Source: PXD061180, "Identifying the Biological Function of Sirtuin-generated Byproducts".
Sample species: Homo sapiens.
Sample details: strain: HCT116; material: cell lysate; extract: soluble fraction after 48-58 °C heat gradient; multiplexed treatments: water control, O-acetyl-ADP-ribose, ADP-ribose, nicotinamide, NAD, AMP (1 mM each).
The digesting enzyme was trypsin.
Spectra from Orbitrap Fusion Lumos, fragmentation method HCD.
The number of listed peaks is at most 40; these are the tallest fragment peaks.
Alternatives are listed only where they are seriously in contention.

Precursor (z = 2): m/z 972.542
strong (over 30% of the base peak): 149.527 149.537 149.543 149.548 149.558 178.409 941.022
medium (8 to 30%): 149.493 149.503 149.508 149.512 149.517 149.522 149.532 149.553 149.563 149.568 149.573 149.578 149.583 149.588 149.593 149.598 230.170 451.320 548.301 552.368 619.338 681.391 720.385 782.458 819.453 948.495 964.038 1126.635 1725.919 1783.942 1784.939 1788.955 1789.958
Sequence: (+304.21)-NEATVETLTETK(+304.21) (confidence 90%)
Calculated monoisotopic mass: 1943.0708 Da; Intensity explained: 12%; Protein: ATP-dependent RNA helicase DDX24 (DDX24, Q9GZR7); Protein positions: 556-567; Organism: Homo sapiens; Neutral mass: 1943.069 Da; Residues whose order the peaks leave open: N1-E2, T7-L8, T9-E10
Assigned peaks:
451.320: y1
548.301: b2
552.368: y2
619.338: b3
720.385: b4
782.458: y4
819.453: b5
948.495: b6
964.038: precursor-NH3²⁺